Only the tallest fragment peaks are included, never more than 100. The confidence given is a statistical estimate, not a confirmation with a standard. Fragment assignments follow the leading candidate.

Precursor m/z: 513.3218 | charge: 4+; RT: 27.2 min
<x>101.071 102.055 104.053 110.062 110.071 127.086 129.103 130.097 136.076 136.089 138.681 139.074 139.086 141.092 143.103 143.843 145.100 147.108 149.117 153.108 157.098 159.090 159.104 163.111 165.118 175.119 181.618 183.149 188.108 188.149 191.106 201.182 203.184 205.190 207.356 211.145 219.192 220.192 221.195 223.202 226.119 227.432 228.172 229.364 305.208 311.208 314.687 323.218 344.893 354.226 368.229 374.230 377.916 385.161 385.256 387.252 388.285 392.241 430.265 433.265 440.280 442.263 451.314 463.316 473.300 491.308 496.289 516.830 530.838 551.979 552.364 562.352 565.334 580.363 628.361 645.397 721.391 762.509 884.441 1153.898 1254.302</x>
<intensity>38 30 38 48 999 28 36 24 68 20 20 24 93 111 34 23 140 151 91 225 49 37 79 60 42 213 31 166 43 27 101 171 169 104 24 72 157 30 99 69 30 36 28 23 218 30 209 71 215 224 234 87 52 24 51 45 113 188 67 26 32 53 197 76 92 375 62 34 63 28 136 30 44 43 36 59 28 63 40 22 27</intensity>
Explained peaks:
110.07,H immonium
491.31,b2
354.23,b4+++
305.21,intact tag
314.69,b3++
451.31,y1
392.24,b1
552.36,y2
473.30,b2-H2O
463.32,a2
430.27,b6+++
530.84,b4++
762.51,y4
387.25,b5+++
580.36,b5++
628.36,b3
102.06,E immonium
Candidate sequences:
1) [iTRAQ8plex]-SVHK[iTRAQ8plex]VEPITK[iTRAQ8plex] (0.99)
Monoisotopic mass: 2049.2714 Da; Error: -6.5 ppm; Bonds covered: 8 of 9

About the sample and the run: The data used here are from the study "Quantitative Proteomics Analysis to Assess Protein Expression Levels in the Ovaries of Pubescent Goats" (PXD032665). Source organism: Capra hircus. Enzyme: trypsin. Spectra were acquired on Q Exactive HF.